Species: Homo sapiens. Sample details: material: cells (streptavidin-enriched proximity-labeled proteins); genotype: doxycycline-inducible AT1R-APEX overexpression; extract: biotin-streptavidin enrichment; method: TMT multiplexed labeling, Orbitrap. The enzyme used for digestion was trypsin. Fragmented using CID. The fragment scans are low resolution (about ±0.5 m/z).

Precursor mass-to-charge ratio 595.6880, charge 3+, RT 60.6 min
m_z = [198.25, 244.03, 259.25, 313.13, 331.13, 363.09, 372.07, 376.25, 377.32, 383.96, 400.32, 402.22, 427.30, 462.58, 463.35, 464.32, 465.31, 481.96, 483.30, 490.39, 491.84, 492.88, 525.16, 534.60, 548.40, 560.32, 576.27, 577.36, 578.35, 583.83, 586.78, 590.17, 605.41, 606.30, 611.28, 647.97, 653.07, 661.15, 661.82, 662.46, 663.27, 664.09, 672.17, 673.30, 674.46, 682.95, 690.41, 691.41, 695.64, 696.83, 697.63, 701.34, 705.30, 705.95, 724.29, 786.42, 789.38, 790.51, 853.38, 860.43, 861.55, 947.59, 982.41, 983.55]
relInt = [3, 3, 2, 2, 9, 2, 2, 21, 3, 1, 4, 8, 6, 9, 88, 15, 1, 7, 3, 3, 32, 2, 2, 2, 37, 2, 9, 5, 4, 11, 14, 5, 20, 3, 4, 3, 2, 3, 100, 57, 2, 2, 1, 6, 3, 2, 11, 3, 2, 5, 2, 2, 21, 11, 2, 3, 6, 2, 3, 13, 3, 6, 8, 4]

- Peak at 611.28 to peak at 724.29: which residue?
  That is a gap of 113.01, so it matches leucine or isoleucine (L/I) (residue mass 113.08).

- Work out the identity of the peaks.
  376.25 y1 +K[TMT6plex], 463.35 y2 +S, 576.27 y3 +I, 690.41 y4 +N, 402.22 y5^2 +L, 400.32 b2 +[TMT6plex]-AV, 611.28 b4 +PN, 724.29 b5 +L, 853.38 b6 +E, 427.30 b6^2, 982.41 b7 +E, 491.84 b7^2, 548.40 b8^2 +L, 605.41 b9^2 +N, 661.82 b10^2 +I, 705.30 b11^2 +S, 786.42 y5-NH3, 377.32 y1 isotope, 464.32 y2 isotope, 691.41 y4 isotope, 983.55 b7 isotope

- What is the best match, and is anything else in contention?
  * [TMT6plex]-AVPNLEELNISK[TMT6plex] 0.99

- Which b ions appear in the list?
  b2, b4, b5, b6, b7, b8, b9, b10 and b11.

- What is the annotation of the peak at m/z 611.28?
  What appears at m/z 611.28 is b4, namely the first 4 residues (AVPN), charge 1+.

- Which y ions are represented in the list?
  y1, y2, y3, y4 and y5.

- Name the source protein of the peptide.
  Very large A-kinase anchor protein (CRYBG3, Q68DQ2), residues 2409 to 2420.